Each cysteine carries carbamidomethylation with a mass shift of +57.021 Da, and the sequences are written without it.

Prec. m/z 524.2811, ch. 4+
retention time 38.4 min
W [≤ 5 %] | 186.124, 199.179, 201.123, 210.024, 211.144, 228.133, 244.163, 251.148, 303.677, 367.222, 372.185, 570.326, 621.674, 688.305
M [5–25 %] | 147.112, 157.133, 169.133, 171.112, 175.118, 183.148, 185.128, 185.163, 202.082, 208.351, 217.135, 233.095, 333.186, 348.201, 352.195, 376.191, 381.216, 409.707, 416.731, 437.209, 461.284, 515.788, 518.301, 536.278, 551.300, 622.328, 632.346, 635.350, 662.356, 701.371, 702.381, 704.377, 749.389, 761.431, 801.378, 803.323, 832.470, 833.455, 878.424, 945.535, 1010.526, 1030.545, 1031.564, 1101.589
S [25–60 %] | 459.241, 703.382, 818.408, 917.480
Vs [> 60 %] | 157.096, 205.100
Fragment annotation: a2 (205.100), y8 (818.408), y9 (917.480), y9++ (459.241), y7 (703.382), y11++ (551.300), y1 (175.118), y6 (632.346), int. AL-CO (157.133), y10++ (515.788), int. PLHISN (662.356), int. PLH (348.201), b2 (233.095), y8++ (409.707), y3 (333.186), y11 (1101.589), y5 (518.301), y8-NH3 (801.378), y4 (461.284), int. AL (185.128), y7++ (352.195), int. VA (171.112), y14++ (701.371), int. PL-CO (183.148), int. SN (202.082), int. SNVA (372.185), int. IS (201.123), int. LH (251.148), int. GK (186.124), int. PL (211.144)
Best hit: TMPLHISNVALVDANGKASR (prob. 99%)
Neutral mass: 2093.095 Da
Residues the ladder does not order: T1-M2, P3-I6, S7-V9, A18-S19

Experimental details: The sample analysed here came from Burkholderia sp. H5.7(2011). Experimental condition: strain: SRS-46; genome: SAMN08567954; material: cells; treatment: uranyl nitrate; dose: 1000 µM uranium; time: 1 day; medium: 4 M medium with 0.04% yeast extract. Proteins were digested with trypsin. MS/MS acquired on Q Exactive.